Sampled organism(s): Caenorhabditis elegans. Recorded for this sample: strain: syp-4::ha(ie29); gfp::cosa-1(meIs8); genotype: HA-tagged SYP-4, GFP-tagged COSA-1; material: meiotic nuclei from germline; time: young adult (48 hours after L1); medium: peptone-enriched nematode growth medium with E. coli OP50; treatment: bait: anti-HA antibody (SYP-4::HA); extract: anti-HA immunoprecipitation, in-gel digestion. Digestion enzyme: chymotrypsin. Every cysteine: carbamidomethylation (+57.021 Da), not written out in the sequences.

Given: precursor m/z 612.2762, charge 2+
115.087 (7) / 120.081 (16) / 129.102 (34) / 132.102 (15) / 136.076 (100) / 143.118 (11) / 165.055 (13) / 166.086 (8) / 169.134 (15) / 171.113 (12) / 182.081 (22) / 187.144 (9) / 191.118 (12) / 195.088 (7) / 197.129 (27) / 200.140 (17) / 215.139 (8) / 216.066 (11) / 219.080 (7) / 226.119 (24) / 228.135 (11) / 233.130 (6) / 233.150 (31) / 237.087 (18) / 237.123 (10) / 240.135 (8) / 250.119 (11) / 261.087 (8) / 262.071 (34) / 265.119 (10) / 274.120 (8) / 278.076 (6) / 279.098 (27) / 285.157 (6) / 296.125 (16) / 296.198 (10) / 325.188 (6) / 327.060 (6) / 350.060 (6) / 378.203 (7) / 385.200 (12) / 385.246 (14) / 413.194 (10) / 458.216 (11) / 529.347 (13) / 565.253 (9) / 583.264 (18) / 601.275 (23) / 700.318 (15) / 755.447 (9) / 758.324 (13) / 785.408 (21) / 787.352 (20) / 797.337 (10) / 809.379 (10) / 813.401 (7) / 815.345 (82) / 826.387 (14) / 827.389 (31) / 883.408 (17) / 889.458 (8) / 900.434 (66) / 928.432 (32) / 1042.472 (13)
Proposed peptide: DWRDANGINY
Probability: 99%
Mods: none | Molecular formula: C53H74N16O18 | Mass error: +0.9 ppm | Matched intensity: 39% | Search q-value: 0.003 | Taxon: Caenorhabditis elegans | Precursor neutral mass: 1222.538 Da | Stretches of unproven order: D1-R3, D4-N6
Assigned peaks: 182.081: y(1) | 296.125: y(2) | 458.216: b(3) | 758.324: b(6) | 815.345: b(7) | 928.432: b(8) | 1042.472: b(9) | 279.098: y(2)-NH3 | 797.337: b(7)-H2O | 274.120: a(2) | 787.352: a(7) | 900.434: a(8) | 285.157: internal NGI | 136.076: immonium Y